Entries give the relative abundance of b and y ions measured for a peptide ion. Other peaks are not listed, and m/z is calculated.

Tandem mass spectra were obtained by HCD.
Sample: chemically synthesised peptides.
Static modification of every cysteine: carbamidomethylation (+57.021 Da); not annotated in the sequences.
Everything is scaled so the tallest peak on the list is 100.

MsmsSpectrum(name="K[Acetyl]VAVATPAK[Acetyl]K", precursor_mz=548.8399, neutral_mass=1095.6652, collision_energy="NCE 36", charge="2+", peaks=[(147.113, 3, "y1"), (270.181, 38, "b2"), (317.218, 29, "y2"), (341.218, 39, "b3"), (388.255, 7, "y3"), (485.308, 100, "y4"), (586.356, 19, "y5"), (657.393, 24, "y6"), (756.461, 14, "y7"), (827.499, 49, "y8"), (926.567, 6, "y9")])

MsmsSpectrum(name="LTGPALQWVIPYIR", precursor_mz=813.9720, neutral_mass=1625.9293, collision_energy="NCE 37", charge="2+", peaks=[(175.119, 24, "y1"), (215.139, 3, "b2"), (272.160, 2, "b3"), (288.203, 5, "y2"), (440.250, 13, "b5"), (451.266, 4, "y3"), (548.319, 100, "y4"), (553.334, 4, "b6"), (661.403, 42, "y5"), (678.395, 1, "y11++"), (681.393, 2, "b7"), (760.472, 54, "y6"), (946.551, 94, "y7"), (1074.609, 82, "y8"), (1187.693, 28, "y9"), (1258.731, 11, "y10"), (1355.783, 5, "y11"), (1412.805, 13, "y12"), (1513.853, 2, "y13")])

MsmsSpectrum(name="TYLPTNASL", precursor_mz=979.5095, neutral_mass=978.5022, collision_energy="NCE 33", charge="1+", peaks=[(132.102, 2, "y1"), (219.134, 10, "y2"), (265.118, 61, "b2"), (290.171, 4, "y3"), (378.202, 10, "b3"), (404.214, 7, "y4"), (475.255, 3, "b4"), (505.262, 7, "y5"), (602.314, 100, "y6"), (715.398, 18, "y7"), (761.383, 3, "b7")])